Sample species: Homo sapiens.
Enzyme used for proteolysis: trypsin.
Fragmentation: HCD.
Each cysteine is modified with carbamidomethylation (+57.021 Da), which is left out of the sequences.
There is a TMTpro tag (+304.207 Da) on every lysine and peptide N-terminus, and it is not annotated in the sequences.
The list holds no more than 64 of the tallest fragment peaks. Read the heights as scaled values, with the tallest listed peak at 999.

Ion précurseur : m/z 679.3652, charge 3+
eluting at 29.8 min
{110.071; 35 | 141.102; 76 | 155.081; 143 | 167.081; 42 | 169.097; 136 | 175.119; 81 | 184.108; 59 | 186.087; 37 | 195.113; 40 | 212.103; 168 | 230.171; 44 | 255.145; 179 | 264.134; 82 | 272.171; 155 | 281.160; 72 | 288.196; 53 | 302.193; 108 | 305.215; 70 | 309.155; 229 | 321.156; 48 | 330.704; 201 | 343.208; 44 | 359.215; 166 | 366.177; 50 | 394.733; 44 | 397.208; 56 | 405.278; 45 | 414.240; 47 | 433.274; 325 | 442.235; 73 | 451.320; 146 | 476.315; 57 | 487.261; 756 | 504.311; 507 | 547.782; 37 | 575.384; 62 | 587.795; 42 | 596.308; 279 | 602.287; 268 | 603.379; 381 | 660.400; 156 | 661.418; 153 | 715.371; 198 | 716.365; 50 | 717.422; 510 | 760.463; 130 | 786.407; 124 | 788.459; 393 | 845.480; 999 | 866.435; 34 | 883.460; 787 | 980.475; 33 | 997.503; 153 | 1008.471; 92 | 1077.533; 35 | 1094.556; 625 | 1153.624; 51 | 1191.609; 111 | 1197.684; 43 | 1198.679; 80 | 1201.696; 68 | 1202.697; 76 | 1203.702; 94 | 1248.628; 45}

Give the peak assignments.
- y1 +R, 175.12
- y2 +P, 272.17
- y3 +A, 343.21
- y5 +GS, 487.26
- y6 +N[+0.9840], 602.29
- y7 +I, 715.37
- y8 +A, 786.41
- y9 +P, 883.46
- y9^2, 442.24
- y10 +N, 997.50
- y11 +P, 1094.56
- y11^2, 547.78
- y12 +P, 1191.61
- y12^2, 596.31
- y13 +G, 1248.63
- b1 +Q, 433.27
- b2 +A, 504.31
- b3 +V, 603.38
- b4 +G, 660.40
- b5 +G, 717.42
- b6 +A, 788.46
- b7 +G, 845.48
- b10 +PPN, 1153.62
- y2-NH3, 255.15
- y9-NH3, 866.44
- y10-NH3, 980.48
- y11-NH3, 1077.53
- y12-NH3^2, 587.80
- a1, 405.28
- a2, 476.32
- a3, 575.38
- a6, 760.46
- internal PA-CO, 141.10
- internal GP, 155.08
- internal PA, 169.10
- internal PN-CO, 184.11
- internal GGA, 186.09
- internal PP, 195.11
- internal PN, 212.10
- internal PPN, 309.16
- internal GPPN, 366.18
- internal PAIN[+0.9840], 397.21
- intact tag, 305.22

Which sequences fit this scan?
* QAVGGAGPPNPAIN[+0.9840]GSAPR [almost certain, 99%]

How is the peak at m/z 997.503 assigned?
Assignment for m/z 997.503: y10, i.e. the last 10 residues (NPAINGSAPR), charge 1+.